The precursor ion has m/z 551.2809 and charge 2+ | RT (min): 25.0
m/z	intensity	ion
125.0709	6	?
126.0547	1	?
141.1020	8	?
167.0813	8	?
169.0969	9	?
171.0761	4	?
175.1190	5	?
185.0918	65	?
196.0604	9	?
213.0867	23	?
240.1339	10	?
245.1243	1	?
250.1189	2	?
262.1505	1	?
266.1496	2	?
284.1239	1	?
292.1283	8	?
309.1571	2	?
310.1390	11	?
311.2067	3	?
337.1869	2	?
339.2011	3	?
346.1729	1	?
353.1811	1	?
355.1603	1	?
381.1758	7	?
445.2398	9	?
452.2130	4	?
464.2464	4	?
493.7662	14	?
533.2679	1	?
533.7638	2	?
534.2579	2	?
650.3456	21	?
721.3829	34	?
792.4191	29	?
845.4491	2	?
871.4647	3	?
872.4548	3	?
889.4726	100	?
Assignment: no reliable match
Measured neutral mass: 1100.547 Da

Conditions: Material from Homo sapiens was analysed. The proteins had been digested by trypsin. Instrument: Q Exactive Plus (fragmentation by HCD).